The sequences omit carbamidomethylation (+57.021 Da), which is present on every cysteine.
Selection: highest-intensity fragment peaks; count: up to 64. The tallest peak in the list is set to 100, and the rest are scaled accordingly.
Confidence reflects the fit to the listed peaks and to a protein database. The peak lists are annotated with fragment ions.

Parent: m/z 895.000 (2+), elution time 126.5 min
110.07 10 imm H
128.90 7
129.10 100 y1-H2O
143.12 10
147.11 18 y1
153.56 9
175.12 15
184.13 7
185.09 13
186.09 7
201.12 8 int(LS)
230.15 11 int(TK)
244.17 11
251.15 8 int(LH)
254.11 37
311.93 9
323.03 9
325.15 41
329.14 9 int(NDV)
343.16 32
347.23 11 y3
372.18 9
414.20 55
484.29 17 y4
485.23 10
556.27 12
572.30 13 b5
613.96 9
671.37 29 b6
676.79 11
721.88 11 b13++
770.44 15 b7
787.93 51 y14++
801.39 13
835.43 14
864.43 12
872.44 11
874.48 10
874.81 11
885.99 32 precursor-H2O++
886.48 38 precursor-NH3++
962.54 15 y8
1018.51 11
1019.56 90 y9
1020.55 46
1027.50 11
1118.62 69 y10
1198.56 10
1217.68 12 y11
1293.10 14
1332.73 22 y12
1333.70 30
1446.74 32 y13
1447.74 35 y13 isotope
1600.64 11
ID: LTKNDVVGTTYLHLSK (confident)
Formula: C80H133N21O25; Protein: Myoferlin (MYOF, Q9NZM1); Location: 448-463; Protein's organism: Homo sapiens; Precursor neutral mass: 1787.985 Da; Residues whose order the peaks leave open: L1-T2, T9-L12, L14-S15

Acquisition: The sample was prepared from Homo sapiens. HLA class I peptidomes were profiled by immunoprecipitation and LC-MS/MS across several cancer cell lines and primary fibroblasts to examine how protein abundance and turnover shape antigen presentation. Peptides from multiple allelic binding specificities were identified, and binding motifs were determined. Sample details: strain: HCC1143; material: cells; extract: HLA class I bound peptides (immunoprecipitation); method: Q Exactive. Precursors were fragmented using HCD.